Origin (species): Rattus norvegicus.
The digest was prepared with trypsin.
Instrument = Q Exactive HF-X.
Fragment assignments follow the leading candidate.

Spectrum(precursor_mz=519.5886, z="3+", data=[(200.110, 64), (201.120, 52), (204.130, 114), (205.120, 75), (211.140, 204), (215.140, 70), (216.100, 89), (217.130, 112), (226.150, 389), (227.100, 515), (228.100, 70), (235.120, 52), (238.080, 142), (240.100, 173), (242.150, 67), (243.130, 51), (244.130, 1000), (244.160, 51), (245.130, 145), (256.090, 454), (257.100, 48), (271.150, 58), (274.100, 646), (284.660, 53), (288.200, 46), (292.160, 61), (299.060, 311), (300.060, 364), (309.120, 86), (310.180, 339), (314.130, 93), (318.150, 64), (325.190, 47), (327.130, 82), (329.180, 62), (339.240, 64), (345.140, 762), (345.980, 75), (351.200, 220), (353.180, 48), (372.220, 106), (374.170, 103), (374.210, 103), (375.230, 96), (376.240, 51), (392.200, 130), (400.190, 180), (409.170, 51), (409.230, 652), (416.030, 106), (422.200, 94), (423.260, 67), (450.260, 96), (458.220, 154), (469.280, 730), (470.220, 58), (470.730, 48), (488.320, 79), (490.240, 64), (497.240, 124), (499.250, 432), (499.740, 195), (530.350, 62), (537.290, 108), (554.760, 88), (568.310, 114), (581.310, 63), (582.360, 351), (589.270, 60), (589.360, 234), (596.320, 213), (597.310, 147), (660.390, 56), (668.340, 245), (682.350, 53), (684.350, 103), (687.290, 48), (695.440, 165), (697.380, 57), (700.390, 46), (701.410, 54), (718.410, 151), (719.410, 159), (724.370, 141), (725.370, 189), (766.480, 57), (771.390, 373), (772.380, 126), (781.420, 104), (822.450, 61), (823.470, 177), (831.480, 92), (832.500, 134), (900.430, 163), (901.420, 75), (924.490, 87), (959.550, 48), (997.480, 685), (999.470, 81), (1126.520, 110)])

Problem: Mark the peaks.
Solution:
409.23,y3
205.12,y3^2
537.29,y4
684.35,y5
771.39,y6
900.43,y7
997.48,y8
499.25,y8^2
1126.52,y9
392.20,y3-NH3
490.24,y8-H2O^2
554.76,y9-H2O^2

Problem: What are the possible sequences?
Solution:
* SVFPEPESFQPHR - 99%